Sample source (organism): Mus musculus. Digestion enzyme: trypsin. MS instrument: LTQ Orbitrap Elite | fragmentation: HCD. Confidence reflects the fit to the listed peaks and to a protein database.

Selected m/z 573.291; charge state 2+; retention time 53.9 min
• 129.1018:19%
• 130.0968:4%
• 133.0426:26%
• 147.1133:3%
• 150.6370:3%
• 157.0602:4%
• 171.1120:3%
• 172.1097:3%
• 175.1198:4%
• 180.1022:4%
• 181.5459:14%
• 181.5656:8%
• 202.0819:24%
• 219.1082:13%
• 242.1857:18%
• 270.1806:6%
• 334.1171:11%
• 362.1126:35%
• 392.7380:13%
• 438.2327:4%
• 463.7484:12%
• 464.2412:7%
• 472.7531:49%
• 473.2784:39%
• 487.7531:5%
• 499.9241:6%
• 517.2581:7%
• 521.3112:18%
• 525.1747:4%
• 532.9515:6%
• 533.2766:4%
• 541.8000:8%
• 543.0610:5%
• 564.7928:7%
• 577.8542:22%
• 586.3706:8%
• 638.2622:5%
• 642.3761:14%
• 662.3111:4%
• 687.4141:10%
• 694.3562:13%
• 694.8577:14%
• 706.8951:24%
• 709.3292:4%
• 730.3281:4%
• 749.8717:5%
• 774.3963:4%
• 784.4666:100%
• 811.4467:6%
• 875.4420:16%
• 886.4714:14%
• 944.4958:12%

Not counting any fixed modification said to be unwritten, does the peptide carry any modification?
Yes, list carbamidomethylation on C3.

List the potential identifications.
SNC[Carbamidomethyl]PTIGQIR (confidence 99%)

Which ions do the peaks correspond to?
- y7, 784.47
- y8++, 472.75
- y4, 473.28
- b3, 362.11
- imm. C(cam), 133.04
- b2, 202.08
- y7++, 392.74
- y8, 944.50
- y8-H2O++, 463.75
- a3, 334.12
- y6, 687.41
- y5, 586.37
- y8-NH3++, 464.24
- y1, 175.12
- internal-IG, 171.11

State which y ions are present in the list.
y1, y4, y5, y6, y7 and y8.

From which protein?
Cathepsin B (Ctsb, P10605), residues 91 to 100.

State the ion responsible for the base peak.
The peak at m/z 784.4666 belongs to y7, i.e. the last 7 residues (PTIGQIR), charge 1+.